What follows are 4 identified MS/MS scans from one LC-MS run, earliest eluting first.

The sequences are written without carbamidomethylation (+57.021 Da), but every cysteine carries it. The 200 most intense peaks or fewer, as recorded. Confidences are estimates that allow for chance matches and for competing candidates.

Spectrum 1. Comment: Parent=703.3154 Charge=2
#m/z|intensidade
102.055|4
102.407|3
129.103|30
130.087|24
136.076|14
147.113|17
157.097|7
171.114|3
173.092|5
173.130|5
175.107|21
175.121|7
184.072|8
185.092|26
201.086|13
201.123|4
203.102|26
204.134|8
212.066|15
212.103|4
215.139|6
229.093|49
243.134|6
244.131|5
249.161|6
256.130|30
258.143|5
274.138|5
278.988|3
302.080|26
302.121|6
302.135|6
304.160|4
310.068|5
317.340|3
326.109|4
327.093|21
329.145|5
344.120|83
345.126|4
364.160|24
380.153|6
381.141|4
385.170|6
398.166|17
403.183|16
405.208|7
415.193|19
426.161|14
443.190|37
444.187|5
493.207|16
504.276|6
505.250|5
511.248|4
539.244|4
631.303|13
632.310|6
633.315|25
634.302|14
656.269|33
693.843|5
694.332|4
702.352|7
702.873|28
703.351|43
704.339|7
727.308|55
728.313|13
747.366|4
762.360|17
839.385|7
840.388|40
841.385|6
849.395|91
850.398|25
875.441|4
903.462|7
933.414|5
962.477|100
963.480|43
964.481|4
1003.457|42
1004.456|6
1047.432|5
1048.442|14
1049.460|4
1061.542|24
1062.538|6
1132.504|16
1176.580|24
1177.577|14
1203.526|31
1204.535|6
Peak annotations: y6 727.308 | y8 1003.457 | y7 840.388 | y5 656.269 | y10 1203.526 | b3-H2O 256.130 | y1-H2O 129.103 | b2-H2O 185.092 | b2 203.102 | y1-NH3 130.087 | y3 364.160 | a2 175.107 | y1 147.113 | y9 1132.504 | b4 403.183 | y4 493.207 | imm(Y) 136.076 | y6 isotope 728.313 | y2 204.134 | TAE internal 302.135 | y7 isotope 841.385 | y10 isotope 1204.535 | b4-H2O 385.170 | y8 isotope 1004.456 | b3 274.138 | imm(E) 102.055
Match: TTAEYLAYECGK
Estimated confidence: near certain
Mods: only the fixed ones
Matched intensity: 34%
Bond coverage: 10 of 11
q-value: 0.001
Measured neutral mass: 1404.616 Da

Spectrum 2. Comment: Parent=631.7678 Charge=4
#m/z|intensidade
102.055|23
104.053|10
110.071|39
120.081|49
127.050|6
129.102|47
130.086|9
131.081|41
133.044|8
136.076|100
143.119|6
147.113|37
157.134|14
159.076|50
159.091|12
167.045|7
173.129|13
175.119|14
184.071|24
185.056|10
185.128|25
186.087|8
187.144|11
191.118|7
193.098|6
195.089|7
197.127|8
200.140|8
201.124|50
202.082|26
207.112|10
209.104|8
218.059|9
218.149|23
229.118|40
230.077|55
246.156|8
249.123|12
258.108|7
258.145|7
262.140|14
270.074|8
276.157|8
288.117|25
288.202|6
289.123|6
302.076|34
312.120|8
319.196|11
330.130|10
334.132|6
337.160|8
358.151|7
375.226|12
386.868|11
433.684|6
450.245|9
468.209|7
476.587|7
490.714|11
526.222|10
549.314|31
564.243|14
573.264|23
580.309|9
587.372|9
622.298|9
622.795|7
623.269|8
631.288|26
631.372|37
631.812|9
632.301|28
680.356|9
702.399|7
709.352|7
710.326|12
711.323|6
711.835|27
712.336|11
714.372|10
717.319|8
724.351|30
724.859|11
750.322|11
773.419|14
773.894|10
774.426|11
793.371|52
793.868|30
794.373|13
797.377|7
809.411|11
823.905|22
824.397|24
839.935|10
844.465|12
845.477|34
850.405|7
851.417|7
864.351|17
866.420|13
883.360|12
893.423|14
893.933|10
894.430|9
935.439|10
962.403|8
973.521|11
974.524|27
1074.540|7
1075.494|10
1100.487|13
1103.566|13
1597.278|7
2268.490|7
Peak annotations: imm(Y) 136.076 | b2 230.077 | y13++ 793.371 | y2-NH3 201.124 | imm(F) 120.081 | y1-H2O 129.102 | imm(H) 110.071 | y1 147.113 | y13++ isotope 793.868 | y12++ 711.835 | a2 202.082 | imm(E) 102.055 | y2 218.149 | y15++ 893.423 | y13++ 2nd isotope 794.373 | y9 1100.487 | y12++ isotope 712.336 | y3 319.196 | imm(M) 104.053 | y1-NH3 130.086 | y5 580.309 | imm(C(cam)) 133.044 | y18+++ 717.319 | b3-NH3 270.074 | y2-H2O 200.140 | y6 709.352 | YGH internal 358.151 | y8-H2O++ 468.209
Match: NDGSGCM[Oxidation]SIYGHKFEDENFTAK with an M+1 precursor
Estimated confidence: near certain
Mods: oxidation on M7
Matched intensity: 37%
Bond coverage: 11 of 21
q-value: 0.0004
Measured neutral mass: 2523.042 Da (M+1 peak)

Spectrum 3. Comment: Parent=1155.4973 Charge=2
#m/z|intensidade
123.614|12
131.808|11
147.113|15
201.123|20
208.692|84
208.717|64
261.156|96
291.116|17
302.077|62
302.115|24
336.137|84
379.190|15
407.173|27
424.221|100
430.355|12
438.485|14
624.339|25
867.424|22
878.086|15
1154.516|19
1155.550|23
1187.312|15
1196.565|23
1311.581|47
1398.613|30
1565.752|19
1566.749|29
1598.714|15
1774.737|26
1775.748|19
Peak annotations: y4 424.221 | y3 261.156 | b3 336.137 | y14 1311.581 | y15 1398.613 | b4 407.173 | y19 1774.737 | y6 624.339 | y13 1196.565 | y9 867.424 | SI internal 201.123 | y19 isotope 1775.748 | y1 147.113
Match: GFMAQGGDFSN[Deamidated]GNGTGGESIYGGK with an M+1 precursor
Estimated confidence: very likely
Mods: deamidation on N11
Matched intensity: 54%
Bond coverage: 11 of 23
Measured neutral mass: 2308.980 Da (M+1 peak)

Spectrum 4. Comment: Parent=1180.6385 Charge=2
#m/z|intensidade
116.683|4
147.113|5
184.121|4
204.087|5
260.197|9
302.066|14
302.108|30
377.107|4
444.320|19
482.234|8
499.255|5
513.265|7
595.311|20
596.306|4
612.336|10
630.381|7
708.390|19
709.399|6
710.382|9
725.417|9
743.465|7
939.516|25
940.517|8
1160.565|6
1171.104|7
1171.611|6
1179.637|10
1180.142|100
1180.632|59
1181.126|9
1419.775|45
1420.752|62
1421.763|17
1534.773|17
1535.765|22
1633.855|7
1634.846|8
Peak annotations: precursor++ isotope 1180.142 | y13 1419.775 | b9 939.516 | y14 isotope 1535.765 | b6-NH3 595.311 | y4 444.320 | b7-NH3 708.390 | y14 1534.773 | b6 612.336 | precursor++ 1179.637 | y13++ 710.382 | y2 260.197 | b7 725.417 | b9 isotope 940.517 | y15 isotope 1634.846 | b5-NH3 482.234 | y15 1633.855 | precursor-NH3++ 1171.104 | y6 630.381 | y7 743.465 | precursor-NH3++ isotope 1171.611 | b7-NH3 isotope 709.399 | b5 499.255 | y1 147.113
Match: VLDNGLLVDPHDQQAIADALLK with an M+2 precursor
Estimated confidence: very likely
Mods: none
Matched intensity: 63%
Bond coverage: 10 of 21
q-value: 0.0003
Measured neutral mass: 2359.262 Da (M+2 peak)

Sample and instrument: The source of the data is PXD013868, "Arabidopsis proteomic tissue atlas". Taxonomy: Arabidopsis thaliana. The sample: strain: Columbia-0; genotype: wild type. The protease used was trypsin. Fragmentation was carried out by HCD, with Q Exactive HF as the instrument.